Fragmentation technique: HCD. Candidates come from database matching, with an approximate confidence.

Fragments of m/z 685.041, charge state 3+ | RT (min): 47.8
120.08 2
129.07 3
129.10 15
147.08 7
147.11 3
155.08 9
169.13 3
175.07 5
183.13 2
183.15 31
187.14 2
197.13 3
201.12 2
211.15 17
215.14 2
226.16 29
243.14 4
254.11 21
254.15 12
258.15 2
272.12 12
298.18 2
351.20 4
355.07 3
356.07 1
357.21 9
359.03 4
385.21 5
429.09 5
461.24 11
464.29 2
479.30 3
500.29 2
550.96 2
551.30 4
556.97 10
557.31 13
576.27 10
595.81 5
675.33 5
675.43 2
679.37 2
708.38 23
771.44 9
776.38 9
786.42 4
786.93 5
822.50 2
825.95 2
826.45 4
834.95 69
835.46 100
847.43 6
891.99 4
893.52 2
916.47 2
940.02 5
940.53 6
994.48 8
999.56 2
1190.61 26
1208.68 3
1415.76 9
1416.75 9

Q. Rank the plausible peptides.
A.
  SSPLPGVPKPVFATVDGQEK (very strong)

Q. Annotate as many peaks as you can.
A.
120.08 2 immonium F
129.07 3 n/a
129.10 15 y1-H2O
147.08 7 a2
147.11 3 y1
155.08 9 PG internal
169.13 3 VP-CO internal
175.07 5 b2
183.13 2 n/a
183.15 31 PL-CO internal
187.14 2 n/a
197.13 3 VP internal
201.12 2 TV internal
211.15 17 PL internal
215.14 2 n/a
226.16 29 PK internal
243.14 4 n/a
254.11 21 b3-H2O
254.15 12 PGV internal
258.15 2 y2-H2O
272.12 12 b3
298.18 2 SPL internal
351.20 4 PGVP internal
355.07 3 n/a
356.07 1 n/a
357.21 9 a4
359.03 4 n/a
385.21 5 b4
429.09 5 n/a
461.24 11 y4
464.29 2 PLPGV internal
479.30 3 PGVPK internal
500.29 2 n/a
550.96 2 n/a
551.30 4 n/a
556.97 10 n/a
557.31 13 n/a
576.27 10 y5
595.81 5 y11^2+
675.33 5 y6
675.43 2 n/a
679.37 2 precursor-NH3^3+
708.38 23 y13^2+
771.44 9 n/a
776.38 9 y7
786.42 4 y15^2+
786.93 5 y15^2+ 13C
822.50 2 n/a
825.95 2 y16-H2O^2+
826.45 4 n/a
834.95 69 y16^2+
835.46 100 y16^2+ 13C
847.43 6 y8
891.99 4 n/a
893.52 2 n/a
916.47 2 n/a
940.02 5 y18^2+
940.53 6 y18^2+ 13C
994.48 8 n/a
999.56 2 n/a
1190.61 26 y11
1208.68 3 n/a
1415.76 9 y13
1416.75 9 n/a

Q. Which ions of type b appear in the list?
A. b2, b3 and b4.